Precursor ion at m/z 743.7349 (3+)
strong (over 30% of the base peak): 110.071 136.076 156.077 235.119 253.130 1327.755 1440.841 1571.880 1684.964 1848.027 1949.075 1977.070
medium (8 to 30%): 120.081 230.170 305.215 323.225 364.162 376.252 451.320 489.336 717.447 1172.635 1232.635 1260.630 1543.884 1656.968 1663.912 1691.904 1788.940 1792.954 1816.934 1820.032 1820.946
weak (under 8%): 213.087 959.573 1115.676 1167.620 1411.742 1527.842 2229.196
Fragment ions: y1 +H = 156.077; y2 +P = 253.130; b1 +(tmtpro)-A = 376.252; b2 +I = 489.336; b4 +LD = 717.447; b6 +IE = 959.573; b7 +R = 1115.676; b9 +PD = 1327.755; b10 +L = 1440.841; b11 +M = 1571.880; b12 +I = 1684.964; b13 +Y = 1848.027; b14 +E = 1977.070; y2-18 = 235.119; y3-18 = 364.162; a11 = 1543.884; a12 = 1656.968; a13 = 1820.032; a14 = 1949.075; precursor = 2229.196; int PD = 213.087; immonium H = 110.071; immonium Y = 136.076; intact tag = 305.215
Likeliest peptide: (tmtpro)-AILDIERPDLMIYEPH
Match confidence: secure, 99%
Other candidates: nothing close
Chemical formula: C95[13C]7H162N22[15N]2O29S
Theoretical neutral mass: 2228.1836 Da
Error: -0.3 ppm
Matched intensity: 81%
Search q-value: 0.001
Precursor neutral mass: 2228.183 Da
Order taken from the database: L3-D4, I5-E6, P8-D9

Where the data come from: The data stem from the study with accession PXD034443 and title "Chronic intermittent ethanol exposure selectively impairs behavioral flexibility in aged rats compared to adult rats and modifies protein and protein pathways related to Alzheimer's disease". The analysed material came from Rattus norvegicus. The sample: material: hippocampus; time: young adult (8 weeks old at start); tmt mix: ethanol gavage and water gavage rats; fraction: 22. The protease used was trypsin. Tandem mass spectra were obtained on Q Exactive HF.